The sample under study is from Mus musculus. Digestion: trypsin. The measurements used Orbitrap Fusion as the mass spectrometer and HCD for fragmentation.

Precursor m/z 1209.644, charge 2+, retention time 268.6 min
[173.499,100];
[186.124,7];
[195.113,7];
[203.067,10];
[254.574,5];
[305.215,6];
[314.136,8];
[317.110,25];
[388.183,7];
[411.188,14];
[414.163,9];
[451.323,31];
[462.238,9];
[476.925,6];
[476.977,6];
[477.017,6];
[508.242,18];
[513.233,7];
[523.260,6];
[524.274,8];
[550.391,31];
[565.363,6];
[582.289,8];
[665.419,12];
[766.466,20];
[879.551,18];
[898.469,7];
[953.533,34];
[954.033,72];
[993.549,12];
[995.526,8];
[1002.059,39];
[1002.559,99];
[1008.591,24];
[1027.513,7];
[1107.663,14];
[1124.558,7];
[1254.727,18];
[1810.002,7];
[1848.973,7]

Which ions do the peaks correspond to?
y1 +K(+304.21) (451.323); y2 +V (550.391); y3 +D (665.419); y4 +T (766.466); y5 +L (879.551); y6 +E (1008.591); y7 +V (1107.663); y8 +F (1254.727); y14^2+ (953.533); y15^2+ +P (1002.059); b2 +SD (203.067); b3 +N (317.110); b5 +VP (513.233); y15-17^2+ (993.549); internal PTD (314.136); internal PPTD (411.188); internal PPPTD (508.242); internal PPTDL (524.274); intact tag (305.215); y14^2+ iso1 (954.033)

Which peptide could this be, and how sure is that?
1. SDNVPPPTDLQFVELTDVK(+304.21) - 99%

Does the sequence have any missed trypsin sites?
No, none.